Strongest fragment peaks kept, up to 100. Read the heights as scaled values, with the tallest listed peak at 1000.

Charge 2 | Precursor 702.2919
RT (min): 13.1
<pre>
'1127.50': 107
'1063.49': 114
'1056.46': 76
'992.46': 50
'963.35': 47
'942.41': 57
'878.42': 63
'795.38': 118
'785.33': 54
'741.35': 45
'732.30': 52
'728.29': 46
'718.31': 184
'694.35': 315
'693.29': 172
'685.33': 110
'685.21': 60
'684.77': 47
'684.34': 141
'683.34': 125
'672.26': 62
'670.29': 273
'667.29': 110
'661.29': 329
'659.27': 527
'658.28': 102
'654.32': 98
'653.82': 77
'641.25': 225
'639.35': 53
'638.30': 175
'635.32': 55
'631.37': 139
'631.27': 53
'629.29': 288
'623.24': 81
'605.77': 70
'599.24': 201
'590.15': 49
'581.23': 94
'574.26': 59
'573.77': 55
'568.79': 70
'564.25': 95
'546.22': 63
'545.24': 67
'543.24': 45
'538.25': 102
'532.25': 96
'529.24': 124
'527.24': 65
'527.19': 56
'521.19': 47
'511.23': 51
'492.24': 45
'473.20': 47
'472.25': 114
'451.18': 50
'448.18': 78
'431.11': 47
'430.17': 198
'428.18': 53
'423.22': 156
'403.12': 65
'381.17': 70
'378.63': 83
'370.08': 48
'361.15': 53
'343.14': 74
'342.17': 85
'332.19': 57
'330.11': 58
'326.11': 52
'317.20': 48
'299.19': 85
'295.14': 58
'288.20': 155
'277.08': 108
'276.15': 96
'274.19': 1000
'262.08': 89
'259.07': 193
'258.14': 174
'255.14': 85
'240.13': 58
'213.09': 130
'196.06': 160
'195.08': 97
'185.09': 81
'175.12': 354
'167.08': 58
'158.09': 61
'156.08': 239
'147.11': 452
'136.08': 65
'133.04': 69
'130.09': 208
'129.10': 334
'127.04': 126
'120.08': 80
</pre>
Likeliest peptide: EM[Oxidation]ANM[Oxidation]KEDFEK
Certainty: 99%
Alternatives: none found
Modifications: oxidation on M2 and oxidation on M5; Chemical formula: C57H90N14O23S2; Calculated mass: 1402.5745 Da; Precursor error: -3.7 ppm; Share of listed intensity explained: 29%; Protein's organism: Mus musculus; Order taken from the database: E1-M2
Peak identities: y1 147.11; y2 276.15; y3 423.22; y4 538.25; y5 667.29; y6 795.38; y7 942.41; y8 1056.46; y9 1127.50; y9++ 564.25; b2 277.08; y1-H2O 129.10; y1-NH3 130.09; y2-H2O 258.14; y7-CH4SO 878.42; y8-CH4SO 992.46; y9-CH4SO 1063.49; y9-CH4SO++ 532.25; b2-CH4SO 213.09; b2-H2O 259.07; b3-H2O 330.11; b8-H2O 963.35; precursor-CH4SO++ 670.29; precursor-H2O++ 693.29; immonium F 120.08

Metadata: In terms of species, the sample is from Mus musculus. The sample: strain: C57BL/6J; material: quadriceps muscle; extract: multiplexed kinase inhibitor bead enrichment. Proteolytic enzyme: trypsin. The mass spectrometer used was Q Exactive HF, with HCD as the fragmentation method.